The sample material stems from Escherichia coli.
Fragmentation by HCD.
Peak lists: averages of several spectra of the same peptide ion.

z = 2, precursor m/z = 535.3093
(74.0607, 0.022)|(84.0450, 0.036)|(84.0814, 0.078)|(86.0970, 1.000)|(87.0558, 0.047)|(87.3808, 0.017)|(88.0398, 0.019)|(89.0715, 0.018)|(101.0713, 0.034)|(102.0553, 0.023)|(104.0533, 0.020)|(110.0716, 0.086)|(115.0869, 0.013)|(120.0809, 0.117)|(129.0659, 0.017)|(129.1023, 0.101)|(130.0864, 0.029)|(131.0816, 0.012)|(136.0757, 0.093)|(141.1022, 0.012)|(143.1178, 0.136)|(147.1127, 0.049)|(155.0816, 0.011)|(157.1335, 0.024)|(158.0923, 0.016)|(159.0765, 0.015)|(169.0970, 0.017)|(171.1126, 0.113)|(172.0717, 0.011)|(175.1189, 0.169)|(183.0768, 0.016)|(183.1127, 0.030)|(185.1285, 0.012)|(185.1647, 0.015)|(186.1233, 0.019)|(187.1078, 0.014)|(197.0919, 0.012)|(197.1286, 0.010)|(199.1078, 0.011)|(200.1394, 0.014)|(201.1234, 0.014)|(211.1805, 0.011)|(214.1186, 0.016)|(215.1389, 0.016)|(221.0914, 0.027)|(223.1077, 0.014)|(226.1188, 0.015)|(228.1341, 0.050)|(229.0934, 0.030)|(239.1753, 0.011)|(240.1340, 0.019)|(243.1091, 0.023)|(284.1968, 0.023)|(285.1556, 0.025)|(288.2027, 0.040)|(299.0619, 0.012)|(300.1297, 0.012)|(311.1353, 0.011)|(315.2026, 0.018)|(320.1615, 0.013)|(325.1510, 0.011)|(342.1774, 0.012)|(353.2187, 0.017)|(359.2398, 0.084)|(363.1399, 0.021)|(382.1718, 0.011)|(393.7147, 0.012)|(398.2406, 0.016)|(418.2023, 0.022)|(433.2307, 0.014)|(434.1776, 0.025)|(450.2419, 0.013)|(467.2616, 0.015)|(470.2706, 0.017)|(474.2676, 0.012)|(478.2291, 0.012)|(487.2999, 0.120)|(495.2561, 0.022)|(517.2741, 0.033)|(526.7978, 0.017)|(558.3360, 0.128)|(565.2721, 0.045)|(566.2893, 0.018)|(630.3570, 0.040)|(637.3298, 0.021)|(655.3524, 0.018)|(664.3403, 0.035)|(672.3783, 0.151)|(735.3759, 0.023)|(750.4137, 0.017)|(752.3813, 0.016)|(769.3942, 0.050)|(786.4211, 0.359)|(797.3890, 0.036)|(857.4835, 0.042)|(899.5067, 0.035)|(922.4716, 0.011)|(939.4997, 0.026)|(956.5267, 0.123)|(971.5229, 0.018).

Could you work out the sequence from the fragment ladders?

The neutral mass calculated from the precursor m/z 535.3093 and charge 2+ is 1068.604 Da.

y fragments, read from the C-terminus, starting with one water and one proton (19.018):
y1 175.1189: +156.1011 = R
y2 288.2027: +113.0838 = L/I
y3 359.2398: +71.0371 = A
y4 487.2999: +128.0601 = Q
y5 558.3360: +71.0361 = A
y6 672.3783: +114.0423 = N
y7 786.4211: +114.0428 = N
y8 899.5067: +113.0856 = L/I
y9 956.5267: +57.0200 = G
MH+ - last y ion: 113.08 = L/I

b ladder as read from the N-terminus, with a proton (1.007) as the base:
b2 171.1126: +170.1053 = a gap, perhaps A + V, or G + L/I
b3 284.1968: +113.0842 = L/I
b4 398.2406: +114.0438 = N

The match is the peptide LGINNAQAIR. Its calculated mass is 1068.604 Da. The steps do not tell L from I, so the letters chosen there are not shown by the ladders.

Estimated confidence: 99%
Labelled peaks:
84.0450 Imm-Q-NH3
86.0970 Imm-L/I
87.0558 Imm-N
101.0713 Imm-Q
143.1178 a2
157.1335 AI-CO internal
158.0923 y1-NH3
171.1126 b2
175.1189 y1
185.1285 AI internal
200.1394 IN-CO internal
228.1341 IN internal
229.0934 NN internal
284.1968 b3
285.1556 GIN internal
288.2027 y2
300.1297 NNA internal
342.1774 INN internal
359.2398 y3
393.7147 y7++
398.2406 b4
470.2706 y4-NH3
487.2999 y4
495.2561 b5-NH3
526.7978 parent-NH3++
558.3360 y5
566.2893 b6-NH3
655.3524 y6-NH3
672.3783 y6
769.3942 y7-NH3
786.4211 y7
899.5067 y8
939.4997 y9-NH3
956.5267 y9